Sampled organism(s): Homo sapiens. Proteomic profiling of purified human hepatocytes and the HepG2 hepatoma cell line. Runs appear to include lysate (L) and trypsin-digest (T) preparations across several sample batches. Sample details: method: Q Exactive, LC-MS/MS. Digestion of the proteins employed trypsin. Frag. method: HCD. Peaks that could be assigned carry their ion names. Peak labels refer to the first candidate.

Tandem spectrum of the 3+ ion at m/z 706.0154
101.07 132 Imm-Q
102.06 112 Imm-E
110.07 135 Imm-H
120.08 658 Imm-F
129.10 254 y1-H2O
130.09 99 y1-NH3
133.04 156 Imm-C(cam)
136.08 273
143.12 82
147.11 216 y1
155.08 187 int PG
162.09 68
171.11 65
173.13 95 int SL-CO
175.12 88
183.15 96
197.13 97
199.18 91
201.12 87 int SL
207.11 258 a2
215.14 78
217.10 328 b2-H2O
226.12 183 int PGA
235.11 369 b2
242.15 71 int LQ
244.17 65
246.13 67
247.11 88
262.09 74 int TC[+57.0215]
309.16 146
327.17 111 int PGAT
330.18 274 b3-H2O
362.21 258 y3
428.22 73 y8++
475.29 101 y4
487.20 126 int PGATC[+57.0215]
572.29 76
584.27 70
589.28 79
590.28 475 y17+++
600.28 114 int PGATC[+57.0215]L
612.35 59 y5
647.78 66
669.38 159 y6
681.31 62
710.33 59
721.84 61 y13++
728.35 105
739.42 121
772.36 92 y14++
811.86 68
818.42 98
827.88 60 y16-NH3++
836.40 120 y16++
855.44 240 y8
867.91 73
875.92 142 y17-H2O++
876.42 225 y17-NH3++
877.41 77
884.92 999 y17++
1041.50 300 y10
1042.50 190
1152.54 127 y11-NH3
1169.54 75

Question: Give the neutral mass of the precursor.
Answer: 2115.024 Da, obtained as 3 × (m/z − 1.00728).

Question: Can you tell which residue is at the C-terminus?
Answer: Lysine (K).

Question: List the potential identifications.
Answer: FSLPGATC[+57.0215]LQGEGQ[+0.9840]GHLSQK
How sure: near certain, 99%
Competing matches: none close